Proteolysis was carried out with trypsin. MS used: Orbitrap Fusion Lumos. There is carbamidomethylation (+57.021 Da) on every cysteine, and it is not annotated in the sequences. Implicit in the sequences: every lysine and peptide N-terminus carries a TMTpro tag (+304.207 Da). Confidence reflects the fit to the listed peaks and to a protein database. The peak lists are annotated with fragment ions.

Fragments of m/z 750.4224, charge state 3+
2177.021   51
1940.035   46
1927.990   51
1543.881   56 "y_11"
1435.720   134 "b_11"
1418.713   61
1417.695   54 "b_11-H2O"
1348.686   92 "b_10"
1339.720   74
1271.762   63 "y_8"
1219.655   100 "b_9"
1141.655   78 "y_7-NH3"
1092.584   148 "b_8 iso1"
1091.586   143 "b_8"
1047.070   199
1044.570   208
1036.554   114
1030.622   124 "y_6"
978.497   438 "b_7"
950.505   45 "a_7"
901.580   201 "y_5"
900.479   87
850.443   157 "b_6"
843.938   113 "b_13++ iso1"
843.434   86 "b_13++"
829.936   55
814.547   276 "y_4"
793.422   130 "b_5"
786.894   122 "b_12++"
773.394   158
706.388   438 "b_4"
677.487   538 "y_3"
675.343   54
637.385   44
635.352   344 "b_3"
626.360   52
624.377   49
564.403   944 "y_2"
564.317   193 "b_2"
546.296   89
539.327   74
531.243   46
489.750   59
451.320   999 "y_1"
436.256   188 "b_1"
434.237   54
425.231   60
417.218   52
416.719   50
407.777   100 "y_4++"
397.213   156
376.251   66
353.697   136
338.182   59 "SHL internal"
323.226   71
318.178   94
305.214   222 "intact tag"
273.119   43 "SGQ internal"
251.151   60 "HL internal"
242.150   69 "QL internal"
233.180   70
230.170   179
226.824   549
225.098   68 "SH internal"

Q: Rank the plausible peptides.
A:
#1 MQAASGQLQQ[+0.9840]SHLLK, 99%

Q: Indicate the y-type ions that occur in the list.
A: y1, y2, y3, y4, y5, y6, y8 and y11.